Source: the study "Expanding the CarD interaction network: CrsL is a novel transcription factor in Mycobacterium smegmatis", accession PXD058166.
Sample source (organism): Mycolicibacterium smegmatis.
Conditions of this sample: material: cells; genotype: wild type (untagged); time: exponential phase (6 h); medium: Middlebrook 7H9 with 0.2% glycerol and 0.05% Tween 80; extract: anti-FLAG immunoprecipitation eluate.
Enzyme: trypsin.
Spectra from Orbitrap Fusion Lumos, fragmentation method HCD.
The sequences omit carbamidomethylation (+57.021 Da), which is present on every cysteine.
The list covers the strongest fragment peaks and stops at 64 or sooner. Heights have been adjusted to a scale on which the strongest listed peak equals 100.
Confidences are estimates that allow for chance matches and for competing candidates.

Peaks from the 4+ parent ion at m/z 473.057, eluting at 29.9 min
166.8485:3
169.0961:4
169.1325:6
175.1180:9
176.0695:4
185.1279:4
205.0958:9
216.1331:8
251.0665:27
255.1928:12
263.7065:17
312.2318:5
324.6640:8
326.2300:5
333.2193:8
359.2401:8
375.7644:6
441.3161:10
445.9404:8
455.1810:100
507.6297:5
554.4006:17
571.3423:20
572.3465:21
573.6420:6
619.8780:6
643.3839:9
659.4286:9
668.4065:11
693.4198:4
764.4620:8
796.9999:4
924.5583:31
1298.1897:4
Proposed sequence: KKIAIPVSKPAIAVNLAR [99%]
Formula: C87H157N25O21
Calculated mass: 1888.1986 Da
Explained intensity: 36%
From protein: Galactofuranosyltransferase GlfT2 (glfT2, A0R628)
Location: 520-537
Taxon: Mycolicibacterium smegmatis
Neutral mass: 1888.199 Da
Assignments:
924.5583  y9+
572.3465  y5+
554.4006  b5+
668.4065  y13++
441.3161  b4+
659.4286  b13++
175.1180  y1+
643.3839  y6+
445.9404  y13+++
359.2401  y3+
375.7644  b7++
619.8780  y12++
326.2300  b6++